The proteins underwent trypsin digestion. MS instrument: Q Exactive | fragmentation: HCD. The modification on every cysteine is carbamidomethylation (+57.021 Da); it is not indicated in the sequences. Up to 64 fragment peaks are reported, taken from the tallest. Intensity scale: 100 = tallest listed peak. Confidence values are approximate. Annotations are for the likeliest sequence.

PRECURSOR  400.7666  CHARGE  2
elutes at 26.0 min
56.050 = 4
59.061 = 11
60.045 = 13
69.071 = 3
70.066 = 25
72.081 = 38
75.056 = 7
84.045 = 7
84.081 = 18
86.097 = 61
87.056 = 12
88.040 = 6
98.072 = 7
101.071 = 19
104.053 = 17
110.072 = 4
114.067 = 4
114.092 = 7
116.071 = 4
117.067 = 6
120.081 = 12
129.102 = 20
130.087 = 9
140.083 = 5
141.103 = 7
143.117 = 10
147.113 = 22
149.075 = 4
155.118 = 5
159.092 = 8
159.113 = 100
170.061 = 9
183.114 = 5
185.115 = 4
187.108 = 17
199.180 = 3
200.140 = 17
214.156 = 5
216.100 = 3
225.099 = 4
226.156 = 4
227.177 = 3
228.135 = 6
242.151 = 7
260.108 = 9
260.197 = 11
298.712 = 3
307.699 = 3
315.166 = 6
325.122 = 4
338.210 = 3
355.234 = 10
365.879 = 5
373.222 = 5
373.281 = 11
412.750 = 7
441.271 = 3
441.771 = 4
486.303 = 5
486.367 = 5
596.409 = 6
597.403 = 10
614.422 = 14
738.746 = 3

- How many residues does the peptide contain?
  The peptide is 7 residues long.

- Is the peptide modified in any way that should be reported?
  No.

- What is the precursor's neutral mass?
  A neutral mass of 799.519 Da follows from (m/z − 1.00728) × 2.

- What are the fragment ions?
  y1 +K at 147.113, y2 +L at 260.197, y3 +L at 373.281, y4 +I at 486.367, y5 +Q at 614.422, b2 +SV at 187.108, b3 +Q at 315.166, y1-18 at 129.102, y1-17 at 130.087, y5-17 at 597.403, a1 at 60.045, a2 at 159.113, int IL-28 at 199.180, int VQ-28 at 200.140, int QI-28 at 214.156, int IL at 227.177, int VQ at 228.135, int QI at 242.151, int QIL at 355.234, Imm-V at 72.081, Imm-Q-17 at 84.045, Imm-K-17 at 84.081, Imm-L/I at 86.097, Imm-Q at 101.071

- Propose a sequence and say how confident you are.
  SVQILLK, 99%